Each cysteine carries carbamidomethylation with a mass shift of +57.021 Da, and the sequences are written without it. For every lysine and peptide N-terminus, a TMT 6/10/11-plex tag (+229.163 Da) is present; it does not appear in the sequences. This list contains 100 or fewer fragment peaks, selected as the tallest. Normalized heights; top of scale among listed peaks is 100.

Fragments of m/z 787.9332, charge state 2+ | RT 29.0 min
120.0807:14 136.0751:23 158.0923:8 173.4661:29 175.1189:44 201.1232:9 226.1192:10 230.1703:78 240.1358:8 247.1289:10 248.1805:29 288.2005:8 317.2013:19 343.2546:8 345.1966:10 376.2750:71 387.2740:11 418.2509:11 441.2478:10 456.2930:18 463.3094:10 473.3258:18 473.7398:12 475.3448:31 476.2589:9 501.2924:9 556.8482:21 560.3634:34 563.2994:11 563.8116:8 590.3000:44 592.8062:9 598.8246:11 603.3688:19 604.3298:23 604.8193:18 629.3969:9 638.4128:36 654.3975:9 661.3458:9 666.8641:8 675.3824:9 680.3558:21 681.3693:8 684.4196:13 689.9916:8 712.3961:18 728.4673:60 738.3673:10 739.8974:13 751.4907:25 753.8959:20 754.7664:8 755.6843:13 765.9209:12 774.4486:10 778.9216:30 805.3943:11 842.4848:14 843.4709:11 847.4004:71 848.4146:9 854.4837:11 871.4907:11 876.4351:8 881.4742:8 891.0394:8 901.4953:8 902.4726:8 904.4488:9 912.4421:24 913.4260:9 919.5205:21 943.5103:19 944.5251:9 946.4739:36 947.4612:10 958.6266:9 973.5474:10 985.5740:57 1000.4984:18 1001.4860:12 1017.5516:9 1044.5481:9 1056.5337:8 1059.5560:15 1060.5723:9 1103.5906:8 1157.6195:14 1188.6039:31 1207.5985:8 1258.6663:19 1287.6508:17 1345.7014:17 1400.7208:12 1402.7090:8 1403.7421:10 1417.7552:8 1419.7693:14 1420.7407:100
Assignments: 158.0923 = y1-NH3 | 175.1189 = y1 | 230.1703 = tag ion | 288.2005 = y2 | 317.2013 = b1 | 387.2740 = y3 | 418.2509 = b2 | 590.3000 = b4 | 629.3969 = y5 | 661.3458 = b5 | 728.4673 = y6 | 778.9216 = precursor-H2O^2 | 847.4004 = b7 | 946.4739 = b8 | 985.5740 = y9 | 1059.5560 = b9 | 1157.6195 = y11 | 1188.6039 = b10 | 1258.6663 = y12 | 1287.6508 = b11 | 1400.7208 = b12
First choice: STGDAADVLEVLR 0.99
Modifications: only the fixed ones
Formula: C64[13C]4H116N17[15N]O24
Calculated monoisotopic mass: 1573.8514 Da
Error: +0.3 ppm
Matched intensity: 33%
Protein: Uncharacterized protein (CHLRE_17g714300v5, A0A2K3CPU9)
Observed mass: 1573.852 Da
Order taken from the database: G3-D4, A6-D7

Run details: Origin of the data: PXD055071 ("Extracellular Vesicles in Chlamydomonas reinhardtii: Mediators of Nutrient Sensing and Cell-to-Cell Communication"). Material from Chlamydomonas reinhardtii was analysed. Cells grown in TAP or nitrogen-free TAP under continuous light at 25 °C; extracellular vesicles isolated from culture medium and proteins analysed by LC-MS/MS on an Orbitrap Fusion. Proteins were cut into peptides with trypsin. Spectra were acquired by HCD fragmentation; the instrument was Orbitrap Fusion.